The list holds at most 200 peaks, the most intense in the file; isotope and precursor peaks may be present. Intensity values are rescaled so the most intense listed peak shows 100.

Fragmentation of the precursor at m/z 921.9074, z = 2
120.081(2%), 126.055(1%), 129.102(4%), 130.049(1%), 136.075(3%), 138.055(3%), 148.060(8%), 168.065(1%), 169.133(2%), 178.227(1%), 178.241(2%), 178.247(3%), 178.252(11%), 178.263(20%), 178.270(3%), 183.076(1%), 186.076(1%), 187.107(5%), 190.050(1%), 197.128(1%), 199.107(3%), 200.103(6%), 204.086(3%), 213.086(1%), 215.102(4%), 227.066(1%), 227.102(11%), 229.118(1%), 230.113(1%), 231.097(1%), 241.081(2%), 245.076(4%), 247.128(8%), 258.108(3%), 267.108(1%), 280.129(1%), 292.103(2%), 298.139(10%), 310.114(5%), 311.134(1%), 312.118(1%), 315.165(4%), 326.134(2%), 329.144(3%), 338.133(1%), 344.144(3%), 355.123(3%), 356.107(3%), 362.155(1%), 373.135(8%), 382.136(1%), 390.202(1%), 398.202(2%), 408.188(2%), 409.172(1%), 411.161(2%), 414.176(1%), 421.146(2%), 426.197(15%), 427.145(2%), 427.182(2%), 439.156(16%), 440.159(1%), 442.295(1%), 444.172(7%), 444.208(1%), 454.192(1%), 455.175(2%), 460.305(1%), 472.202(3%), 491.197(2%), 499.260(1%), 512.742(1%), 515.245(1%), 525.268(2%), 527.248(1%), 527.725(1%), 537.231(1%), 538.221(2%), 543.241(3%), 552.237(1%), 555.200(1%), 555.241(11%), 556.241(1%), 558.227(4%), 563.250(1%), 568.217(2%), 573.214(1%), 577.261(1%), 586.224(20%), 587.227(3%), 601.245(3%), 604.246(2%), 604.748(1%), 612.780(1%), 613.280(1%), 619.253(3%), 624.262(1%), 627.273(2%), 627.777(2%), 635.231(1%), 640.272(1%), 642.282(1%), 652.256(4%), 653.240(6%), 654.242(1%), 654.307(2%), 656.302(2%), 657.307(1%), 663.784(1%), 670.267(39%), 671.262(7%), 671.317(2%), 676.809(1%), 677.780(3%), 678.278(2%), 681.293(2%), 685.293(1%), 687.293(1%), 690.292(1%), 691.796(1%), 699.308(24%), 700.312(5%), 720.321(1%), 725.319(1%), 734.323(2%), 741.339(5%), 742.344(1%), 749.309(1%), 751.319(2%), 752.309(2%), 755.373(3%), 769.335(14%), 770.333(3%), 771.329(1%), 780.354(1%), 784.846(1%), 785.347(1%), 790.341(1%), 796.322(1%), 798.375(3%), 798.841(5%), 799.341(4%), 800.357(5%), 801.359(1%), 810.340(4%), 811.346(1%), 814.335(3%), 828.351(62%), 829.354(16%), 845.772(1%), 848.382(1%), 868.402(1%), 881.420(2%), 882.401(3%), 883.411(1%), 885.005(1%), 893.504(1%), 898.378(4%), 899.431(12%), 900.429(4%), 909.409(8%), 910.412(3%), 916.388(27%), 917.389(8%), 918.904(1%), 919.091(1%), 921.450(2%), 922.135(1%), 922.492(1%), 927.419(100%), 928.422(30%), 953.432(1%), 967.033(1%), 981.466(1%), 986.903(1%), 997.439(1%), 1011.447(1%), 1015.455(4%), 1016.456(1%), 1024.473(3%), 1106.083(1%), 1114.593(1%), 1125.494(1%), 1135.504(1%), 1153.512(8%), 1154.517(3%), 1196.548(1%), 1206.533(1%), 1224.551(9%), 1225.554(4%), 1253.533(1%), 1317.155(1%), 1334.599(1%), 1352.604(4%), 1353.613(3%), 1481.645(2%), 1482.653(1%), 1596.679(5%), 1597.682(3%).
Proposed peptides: {"GDHEFLEVPEAQEDVE": "confident, 99%"}
Mods: none
Theoretical neutral mass: 1841.7956 Da
Precursor error: +2.5 ppm
Protein match: Alpha-1B-glycoprotein (A1BG, P04217)
Residues: 154-169
Organism: Homo sapiens
Interpreted peaks: y1 148.060 | y2 247.128 | y3 362.155 | y4 491.197 | y5 619.253 | y6 690.292 | y8 916.388 | y9 1015.455 | b3 310.114 | b4 439.156 | b5 586.224 | b6 699.308 | b7 828.351 | b8 927.419 | b9 1024.473 | b9²⁺ 512.742 | b10 1153.512 | b10²⁺ 577.261 | b11 1224.551 | b11²⁺ 612.780 | b12 1352.604 | b12²⁺ 676.809 | b13 1481.645 | b14 1596.679 | b14²⁺ 798.841 | b15²⁺ 848.382 | y1-H2O 130.049 | y2-H2O 229.118 | y3-H2O 344.144 | y5-H2O 601.245 | y8-H2O 898.378 | y9-H2O 997.439 | b3-H2O 292.103 | b4-H2O 421.146 | b5-H2O 568.217 | b6-H2O 681.293 | b7-H2O 810.340 | b8-H2O 909.409 | b10-H2O 1135.504 | b11-H2O 1206.533 | b12-H2O 1334.599 | a4 411.161 | a5 558.227 | a6 671.317 | a7 800.357 | a11 1196.548 | internal-VP-CO 169.133 | internal-DV-CO 187.107 | internal-VP 197.128 | internal-PE-CO 199.107 | internal-AQ 200.103 | internal-DV 215.102 | internal-ED-H2O 227.066 | internal-PE 227.102 | internal-QE-CO 230.113 | internal-ED 245.076 | internal-QE 258.108 | internal-HE 267.108 | internal-PEA-H2O 280.129 | internal-PEA 298.139 | internal-EAQ-H2O 311.134 | internal-EAQ 329.144 | internal-QED-H2O 355.123 | internal-QED 373.135 | internal-DHE 382.136 | internal-EFL 390.202 | internal-HEF 414.176 | internal-PEAQ 426.197 | internal-AQED 444.172 | internal-QEDV 472.202 | internal-PEAQE 555.241 | internal-PEAQED 670.267 | immonium F 120.081 | b4 M+1 440.159 | internal-PEAQE M+1 556.241 | b5 M+1 587.227 | b11²⁺ M+1 613.280 | b6 M+1 700.312 | b14²⁺ M+1 799.341 | a7 M+1 801.359 | b7-H2O M+1 811.346 | b7 M+1 829.354 | b8-H2O M+1 910.412 | y8 M+1 917.389 | b8 M+1 928.422 | y9 M+1 1016.456 | b10 M+1 1154.517 | b11 M+1 1225.554 | b12 M+1 1353.613 | b13 M+1 1482.653 | b14 M+1 1597.682

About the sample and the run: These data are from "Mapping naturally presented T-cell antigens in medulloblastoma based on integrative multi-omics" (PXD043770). The sample was sourced from Homo sapiens. Conditions of this sample: material: brain tumor tissue; clinical group: medulloblastoma; extract: HLA class II immunoprecipitation (Tü39 and L243). The peptides were measured without protease digestion. Which instrument and fragmentation? Orbitrap Fusion Lumos and HCD.